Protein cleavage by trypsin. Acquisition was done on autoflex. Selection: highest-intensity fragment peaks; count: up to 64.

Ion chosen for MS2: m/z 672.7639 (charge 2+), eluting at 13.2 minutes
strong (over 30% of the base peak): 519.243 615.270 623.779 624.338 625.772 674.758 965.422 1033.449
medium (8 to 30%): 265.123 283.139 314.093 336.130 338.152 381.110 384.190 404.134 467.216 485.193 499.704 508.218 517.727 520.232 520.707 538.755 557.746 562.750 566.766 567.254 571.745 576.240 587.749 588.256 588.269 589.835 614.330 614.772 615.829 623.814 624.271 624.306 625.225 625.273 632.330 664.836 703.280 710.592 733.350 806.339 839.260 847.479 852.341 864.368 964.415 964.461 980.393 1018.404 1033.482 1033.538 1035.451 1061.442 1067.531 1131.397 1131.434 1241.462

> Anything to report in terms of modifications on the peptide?
Yes. Present: phosphorylation on S3.

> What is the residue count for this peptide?
12 residues.

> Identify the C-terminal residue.
K = lysine.

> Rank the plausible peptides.
NVS[Phospho]TGSAENEEK - 0.98

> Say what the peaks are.
y4+ (519.243) | y7+ (806.339) | y9+ (964.415) | y10+ (1131.434) | b3+ (381.110) | y10-H3PO4+ (1033.449) | y11-H3PO4++ (566.766) | b3-H3PO4+ (283.139) | b4-H3PO4+ (384.190) | precursor-H3PO4++ (623.779) | y9+ isotope (965.422)

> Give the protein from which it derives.
C-Jun-amino-terminal kinase-interacting protein 4 (SPAG9, O60271), residues 327 to 338.

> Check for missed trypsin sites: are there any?
Missed cleavages: none.

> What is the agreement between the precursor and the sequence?
The theoretical m/z is 672.7694, which gives an error of -8.2 ppm.